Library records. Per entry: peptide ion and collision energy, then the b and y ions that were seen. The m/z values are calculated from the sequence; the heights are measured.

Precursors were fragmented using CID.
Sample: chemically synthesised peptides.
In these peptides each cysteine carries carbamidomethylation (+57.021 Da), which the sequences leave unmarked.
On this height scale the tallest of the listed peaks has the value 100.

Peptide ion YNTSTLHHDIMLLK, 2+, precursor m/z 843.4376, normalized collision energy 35
260.20  6 <y2>
278.11  4 <b2>
373.28  8 <y3>
379.16  4 <b3>
409.20  1 <b7^2>
466.19  1 <b4>
503.78  5 <y8^2>
504.32  15 <y4>
535.24  3 <b9^2>
560.32  2 <y9^2>
567.24  1 <b5>
591.78  19 <b10^2>
610.84  10 <y10^2>
617.41  37 <y5>
654.36  14 <y11^2>
657.30  54 <b11^2>
680.33  3 <b6>
704.88  64 <y12^2>
713.84  100 <b12^2>
732.43  21 <y6>
761.91  25 <y13^2>
770.38  59 <b13^2>
817.38  30 <b7>
869.49  52 <y7>
954.44  15 <b8>
1006.55  78 <y8>
1069.47  43 <b9>
1119.63  26 <y9>
1182.55  25 <b10>
1220.68  16 <y10>
1307.71  11 <y11>
1313.59  24 <b11>
1408.76  10 <y12>
1426.68  37 <b12>
1522.80  1 <y13>
1539.76  19 <b13>

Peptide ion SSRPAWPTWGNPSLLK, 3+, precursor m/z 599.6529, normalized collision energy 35
175.07  1 <b2>
187.14  1 <y3^2>
250.13  1 <b5^2>
260.20  4 <y2>
279.19  1 <y5^2>
331.17  5 <b3>
336.21  1 <y6^2>
343.17  13 <b6^2>
364.72  1 <y7^2>
373.28  4 <y3>
391.70  11 <b7^2>
428.23  2 <b4>
442.22  37 <b8^2>
457.76  23 <y8^2>
460.31  1 <y4>
499.26  18 <b5>
508.28  4 <y9^2>
535.26  69 <b9^2>
556.81  37 <y10^2>
557.37  42 <y5>
563.78  18 <b10^2>
620.80  12 <b11^2>
649.85  5 <y11^2>
669.32  2 <b12^2>
671.41  13 <y6>
685.34  100 <b6>
685.37  100 <y12^2>
712.84  5 <b13^2>
728.43  73 <y7>
733.89  3 <y13^2>
769.38  9 <b14^2>
782.39  18 <b7>
825.92  10 <b15^2>
855.46  2 <y15^2>
883.44  10 <b8>
914.51  22 <y8>
1015.56  5 <y9>
1069.52  1 <b9>
1112.61  3 <y10>
1126.54  1 <b10>
1240.59  1 <b11>
1298.69  1 <y11>
1424.67  1 <b13>
1466.78  1 <y13>

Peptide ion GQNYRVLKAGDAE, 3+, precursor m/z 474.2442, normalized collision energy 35
148.06  9 <y1>
186.09  12 <b2>
219.10  2 <y2>
295.64  1 <y6^2>
300.13  2 <b3>
310.15  5 <b5^2>
334.12  1 <y3>
352.18  1 <y7^2>
359.69  4 <b6^2>
391.15  2 <y4>
416.23  16 <b7^2>
463.19  60 <b4>
479.77  2 <y9^2>
480.27  3 <b8^2>
515.79  2 <b9^2>
544.30  4 <b10^2>
561.30  12 <y10^2>
590.28  12 <y6>
601.82  9 <b11^2>
618.32  87 <y11^2>
619.29  100 <b5>
637.34  42 <b12^2>
682.35  1 <y12^2>
703.36  6 <y7>
718.36  3 <b6>
802.43  4 <y8>
831.45  12 <b7>
959.54  1 <b8>
1030.58  1 <b9>

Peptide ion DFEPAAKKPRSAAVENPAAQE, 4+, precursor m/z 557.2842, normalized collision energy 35
263.10  6 <b2>
276.12  9 <y2>
296.49  1 <b8^3>
328.84  1 <b9^3>
347.16  4 <y3>
380.19  1 <b7^2>
392.15  9 <b3>
409.89  1 <b11^3>
418.19  1 <y4>
433.57  1 <b12^3>
444.23  1 <b8^2>
457.25  1 <b13^3>
489.20  2 <b4>
489.92  2 <y14^3>
490.27  2 <b14^3>
492.76  7 <b9^2>
515.25  6 <y5>
532.62  4 <y15^3>
533.28  7 <b15^3>
560.24  1 <b5>
570.81  2 <b10^2>
571.30  20 <b16^3>
579.98  1 <y17^3>
603.65  10 <b17^3>
612.33  1 <y18^3>
614.33  2 <b11^2>
621.81  4 <y12^2>
627.33  61 <b18^3>
629.29  3 <y6>
631.27  2 <b6>
649.85  6 <b12^2>
651.01  61 <b19^3>
655.34  13 <y19^3>
670.33  2 <y13^2>
685.36  4 <b13^2>
693.69  100 <b20^3>
704.37  4 <y20^3>
734.38  2 <y14^2>
734.90  2 <b14^2>
758.33  1 <y7>
759.37  1 <b7>
798.43  1 <y15^2>
799.42  4 <b15^2>
856.44  8 <b16^2>
857.40  2 <y8>
869.47  1 <y17^2>
887.46  1 <b8>
904.97  1 <b17^2>
928.44  1 <y9>
940.49  2 <b18^2>
976.01  2 <b19^2>
982.51  1 <y19^2>
984.51  1 <b9>
999.47  1 <y10>

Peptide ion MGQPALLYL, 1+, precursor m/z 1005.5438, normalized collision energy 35
317.13  1 <b3>
408.25  1 <y3>
485.22  2 <b5>
521.33  1 <y4>
592.37  1 <y5>
598.30  24 <b6>
689.42  54 <y6>
711.39  78 <b7>
817.48  3 <y7>
874.45  100 <b8>
874.50  100 <y8>

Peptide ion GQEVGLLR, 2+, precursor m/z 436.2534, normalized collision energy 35
175.12  6 <y1>
186.09  47 <b2>
279.19  1 <y5^2>
288.20  20 <y2>
315.13  34 <b3>
343.71  1 <y6^2>
401.29  9 <y3>
407.74  4 <y7^2>
414.20  41 <b4>
458.31  80 <y4>
471.22  3 <b5>
557.38  58 <y5>
584.30  10 <b6>
686.42  100 <y6>
697.39  5 <b7>
814.48  1 <y7>

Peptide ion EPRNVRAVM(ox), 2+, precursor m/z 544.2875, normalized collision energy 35
166.05  1 <y1>
227.10  1 <b2>
249.13  1 <b4^2>
265.12  1 <y2>
296.17  1 <y5^2>
298.66  1 <b5^2>
336.16  1 <y3>
353.19  1 <y6^2>
376.71  1 <b6^2>
383.20  1 <b3>
412.23  1 <b7^2>
431.24  1 <y7^2>
461.76  1 <b8^2>
479.77  100 <y8^2>
492.26  1 <y4>
497.25  1 <b4>
591.33  1 <y5>
596.32  1 <b5>
705.37  1 <y6>
861.47  1 <y7>
922.52  1 <b8>

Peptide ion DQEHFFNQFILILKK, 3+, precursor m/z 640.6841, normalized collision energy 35
244.09  11 <b2>
251.19  4 <y4^2>
275.21  5 <y2>
329.14  4 <b5^2>
364.28  7 <y6^2>
373.14  6 <b3>
388.29  13 <y3>
402.67  4 <b6^2>
459.69  10 <b7^2>
501.38  26 <y4>
510.19  24 <b4>
523.72  24 <b8^2>
558.86  24 <y9^2>
597.25  61 <b9^2>
614.46  100 <y5>
653.80  13 <b10^2>
657.26  15 <b5>
710.34  17 <b11^2>
727.54  47 <y6>
766.88  14 <b12^2>
774.46  38 <y12^2>
804.33  23 <b6>
823.42  14 <b13^2>
838.98  52 <y13^2>
874.61  40 <y7>
918.37  15 <b7>
1002.67  8 <y8>
1046.43  18 <b8>
1116.71  4 <y9>
1193.50  6 <b9>
1263.78  1 <y10>
1306.59  1 <b10>
1410.85  1 <y11>
1419.67  1 <b11>
1532.75  1 <b12>
1547.91  1 <y12>

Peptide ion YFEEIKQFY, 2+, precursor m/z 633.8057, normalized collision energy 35
182.08  12 <y1>
293.16  1 <y4^2>
311.14  48 <b2>
329.15  30 <y2>
349.70  1 <y5^2>
414.22  1 <y6^2>
440.18  24 <b3>
457.21  8 <y3>
469.73  21 <b7^2>
478.74  2 <y7^2>
543.27  41 <b8^2>
552.27  6 <y8^2>
569.22  42 <b4>
585.30  82 <y4>
682.31  52 <b5>
698.39  49 <y5>
810.40  15 <b6>
827.43  41 <y6>
938.46  61 <b7>
956.47  100 <y7>
1085.53  97 <b8>
1103.54  6 <y8>

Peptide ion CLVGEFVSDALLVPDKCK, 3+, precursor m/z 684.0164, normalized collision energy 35
218.12  1 <y3^2>
274.12  8 <b2>
307.14  1 <y2>
324.16  1 <y5^2>
373.19  10 <b3>
430.21  1 <b4>
430.24  1 <y7^2>
435.24  2 <y3>
522.30  1 <y9^2>
550.27  1 <y4>
559.25  2 <b5>
579.81  1 <y10^2>
623.33  3 <y11^2>
647.32  11 <y5>
672.86  5 <y12^2>
706.32  1 <b6>
746.39  16 <y6>
746.40  16 <y13^2>
805.39  1 <b7>
810.92  3 <y14^2>
839.43  80 <y15^2>
859.47  3 <y7>
872.45  1 <b16^2>
888.96  100 <y16^2>
892.42  1 <b8>
945.51  2 <y17^2>
952.47  1 <b17^2>
972.55  1 <y8>
1007.45  1 <b9>
1043.59  1 <y9>
1078.49  1 <b10>
1158.62  1 <y10>
1191.57  1 <b11>
1245.65  1 <y11>
1304.66  1 <b12>
1344.72  1 <y12>

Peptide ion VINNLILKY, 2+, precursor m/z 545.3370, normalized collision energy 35
182.08  38 <y1>
213.16  16 <b2>
310.18  57 <y2>
325.22  1 <y5^2>
327.20  5 <b3>
423.26  33 <y3>
439.26  5 <y7^2>
441.25  7 <b4>
454.80  63 <b8^2>
495.80  3 <y8^2>
536.34  39 <y4>
554.33  19 <b5>
649.43  7 <y5>
667.41  51 <b6>
763.47  85 <y6>
780.50  94 <b7>
877.51  88 <y7>
908.59  100 <b8>
990.60  3 <y8>

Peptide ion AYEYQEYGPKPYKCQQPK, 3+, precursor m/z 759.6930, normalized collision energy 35
235.11  17 <b2>
244.17  3 <y2>
330.66  1 <y5^2>
364.15  16 <b3>
372.22  2 <y3>
394.71  3 <y6^2>
476.24  3 <y7^2>
500.28  3 <y4>
524.77  20 <y8^2>
527.21  6 <b4>
615.28  3 <b10^2>
637.34  21 <y10^2>
655.27  8 <b5>
660.31  13 <y5>
665.85  83 <y11^2>
745.34  9 <b12^2>
747.38  100 <y12^2>
784.31  9 <b6>
788.41  7 <y6>
809.38  2 <b13^2>
889.40  3 <b14^2>
947.38  10 <b7>
951.47  3 <y7>
953.43  5 <b15^2>
1004.40  12 <b8>
1048.52  19 <y8>
1065.98  1 <b17^2>
1101.45  1 <b9>
1176.62  1 <y9>
1229.55  5 <b10>
1273.67  1 <y10>
1326.60  1 <b11>
1330.69  2 <y11>
1489.66  1 <b12>
1493.76  1 <y12>
1617.76  1 <b13>
1622.80  1 <y13>

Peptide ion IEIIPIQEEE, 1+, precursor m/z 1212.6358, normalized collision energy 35
356.22  1 <b3>
406.15  1 <y3>
469.30  1 <b4>
534.20  3 <y4>
566.35  2 <b5>
647.29  1 <y5>
679.44  3 <b6>
744.34  100 <y6>
807.50  6 <b7>
857.43  12 <y7>
936.54  7 <b8>
970.51  3 <y8>
1065.58  11 <b9>
1099.55  1 <y9>

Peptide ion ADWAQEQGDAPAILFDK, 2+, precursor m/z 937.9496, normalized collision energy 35
262.14  1 <y2>
373.15  6 <b3>
409.21  28 <y3>
444.19  11 <b4>
495.27  1 <y9^2>
522.29  75 <y4>
572.25  14 <b5>
635.38  16 <y5>
652.33  1 <y12^2>
701.29  26 <b6>
706.41  3 <y6>
716.36  6 <y13^2>
751.88  10 <y14^2>
803.47  100 <y7>
829.35  29 <b7>
844.92  30 <y15^2>
874.50  45 <y8>
886.37  10 <b8>
902.43  1 <y16^2>
989.53  19 <y9>
1001.40  22 <b9>
1046.55  86 <y10>
1072.43  49 <b10>
1169.49  2 <b11>
1174.61  42 <y11>
1240.52  9 <b12>
1303.65  37 <y12>
1353.61  47 <b13>
1431.71  13 <y13>
1466.69  22 <b14>
1502.75  5 <y14>
1613.76  7 <b15>
1688.83  1 <y15>
1728.79  3 <b16>